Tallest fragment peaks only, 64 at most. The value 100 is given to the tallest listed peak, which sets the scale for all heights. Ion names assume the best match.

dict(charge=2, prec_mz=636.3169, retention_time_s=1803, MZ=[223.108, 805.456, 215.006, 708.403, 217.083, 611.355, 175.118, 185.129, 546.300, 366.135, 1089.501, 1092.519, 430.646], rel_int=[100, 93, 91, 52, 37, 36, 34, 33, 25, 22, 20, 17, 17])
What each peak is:
175.12	y1
217.08	int DT
223.11	a2
366.14	b3
611.36	y5
708.40	y6
805.46	y7
Peptide: SYDTPPPPIER (99%)
Chemical formula: C57H86N14O19
Monoisotopic mass: 1270.6194 Da
Mass error: -0.1 ppm
Intensity explained: 65%
Cleavages seen: 5 of 10
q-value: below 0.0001
Taxon: Mycobacterium tuberculosis
Precursor neutral mass: 1270.619 Da

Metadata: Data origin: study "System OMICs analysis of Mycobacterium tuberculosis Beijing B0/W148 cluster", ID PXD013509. The sample analysed here came from Mycobacterium tuberculosis. Conditions of this sample: material: cells; medium: Middlebrook 7H9 with OADC; extract: whole-cell lysate, in-gel trypsin digest. Cleaved with trypsin. Acquisition was done on Q Exactive.